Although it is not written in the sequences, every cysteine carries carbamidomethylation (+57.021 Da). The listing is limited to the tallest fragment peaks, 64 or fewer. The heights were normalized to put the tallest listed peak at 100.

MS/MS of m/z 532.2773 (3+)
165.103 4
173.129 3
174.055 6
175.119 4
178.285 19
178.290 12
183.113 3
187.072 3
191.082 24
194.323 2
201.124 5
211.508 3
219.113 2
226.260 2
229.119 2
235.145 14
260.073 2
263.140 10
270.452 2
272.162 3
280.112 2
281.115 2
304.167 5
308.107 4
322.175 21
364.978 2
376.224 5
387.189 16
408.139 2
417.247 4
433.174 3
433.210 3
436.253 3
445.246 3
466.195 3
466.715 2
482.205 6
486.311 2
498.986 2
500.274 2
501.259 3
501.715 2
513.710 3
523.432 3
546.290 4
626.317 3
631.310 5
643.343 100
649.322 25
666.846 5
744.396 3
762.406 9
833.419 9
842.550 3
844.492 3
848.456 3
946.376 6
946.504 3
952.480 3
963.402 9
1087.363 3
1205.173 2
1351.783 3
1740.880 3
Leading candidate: YVLSADIW(kyn)PELER (0.90)
Mods: oxidation to kynurenine on W8
Elemental formula: C73H111N17O23
Precursor mass error: +3.9 ppm
Explained intensity: 62%
Cleavages seen: 9 of 12
Protein: UTP--glucose-1-phosphate uridylyltransferase (galF, P0AAB7)
Protein positions: 215-227
Observed mass: 1593.810 Da
What each peak is:
165.103 4 ?
173.129 3 LS-CO internal
174.055 6 ?
175.119 4 y1+
178.285 19 ?
178.290 12 ?
183.113 3 LS-H2O internal
187.072 3 AD internal
191.082 24 ?
194.323 2 ?
201.124 5 LS internal
211.508 3 ?
219.113 2 ?
226.260 2 ?
229.119 2 DI internal
235.145 14 a2+
260.073 2 ?
263.140 10 b2+
270.452 2 ?
272.162 3 LSA internal
280.112 2 ?
281.115 2 ?
304.167 5 y2+
308.107 4 ?
322.175 21 y5++
364.978 2 ?
376.224 5 b3+
387.189 16 LSAD internal
408.139 2 ?
417.247 4 y3+
433.174 3 ?
433.210 3 ?
436.253 3 ?
445.246 3 b4-H2O+
466.195 3 ?
466.715 2 ?
482.205 6 ?
486.311 2 ?
498.986 2 ?
500.274 2 ?
501.259 3 ?
501.715 2 ?
513.710 3 ?
523.432 3 ?
546.290 4 y4+
626.317 3 y5-NH3+
631.310 5 b6-H2O+
643.343 100 y5+
649.322 25 b6+
666.846 5 y11++
744.396 3 b7-H2O+
762.406 9 b7+
833.419 9 y6+
842.550 3 ?
844.492 3 ?
848.456 3 ?
946.376 6 ?
946.504 3 y7+
952.480 3 b8+
963.402 9 ?
1087.363 3 ?
1205.173 2 ?
1351.783 3 ?
1740.880 3 ?

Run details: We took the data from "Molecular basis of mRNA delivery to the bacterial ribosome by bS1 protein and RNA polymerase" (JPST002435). This sample is of Escherichia coli origin. Experimental condition: fraction: peptide SEC fraction 11. The enzyme used for digestion was trypsin. Mass spectrometer Orbitrap Fusion Lumos, fragmentation HCD.